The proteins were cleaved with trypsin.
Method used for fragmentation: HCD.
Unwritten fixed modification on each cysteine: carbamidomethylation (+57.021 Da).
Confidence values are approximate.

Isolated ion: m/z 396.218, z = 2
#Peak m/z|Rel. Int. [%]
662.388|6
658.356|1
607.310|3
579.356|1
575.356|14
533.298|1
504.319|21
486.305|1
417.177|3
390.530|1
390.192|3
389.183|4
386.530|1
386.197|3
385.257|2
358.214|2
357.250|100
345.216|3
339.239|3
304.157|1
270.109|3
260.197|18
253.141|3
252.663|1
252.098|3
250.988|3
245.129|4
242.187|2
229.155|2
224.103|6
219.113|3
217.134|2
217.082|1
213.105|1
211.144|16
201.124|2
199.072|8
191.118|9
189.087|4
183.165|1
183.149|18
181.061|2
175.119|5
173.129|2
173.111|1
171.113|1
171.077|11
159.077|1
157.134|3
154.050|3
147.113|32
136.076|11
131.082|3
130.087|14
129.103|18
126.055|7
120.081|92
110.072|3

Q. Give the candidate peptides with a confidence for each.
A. ESAFPLK
Estimated confidence: high, 99%
Next best: none

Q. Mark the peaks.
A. 147.11 y1, 260.20 y2, 357.25 y3, 504.32 y4, 252.66 y4(2+), 575.36 y5, 662.39 y6, 217.08 b2, 129.10 y1-H2O, 130.09 y1-NH3, 242.19 y2-H2O, 339.24 y3-H2O, 486.31 y4-H2O, 199.07 b2-H2O, 270.11 b3-H2O, 417.18 b4-H2O, 189.09 a2, 131.08 internal-SA-CO, 159.08 internal-SA, 183.15 internal-PL-CO, 191.12 internal-AF-CO, 211.14 internal-PL, 217.13 internal-FP-CO, 219.11 internal-AF, 245.13 internal-FP, 358.21 internal-FPL, 120.08 immonium F

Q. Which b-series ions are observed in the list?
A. b2.

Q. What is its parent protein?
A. PR domain zinc finger protein 15 (PRDM15, P57071), residues 89 to 95.

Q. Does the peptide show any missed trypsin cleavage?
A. No site was missed.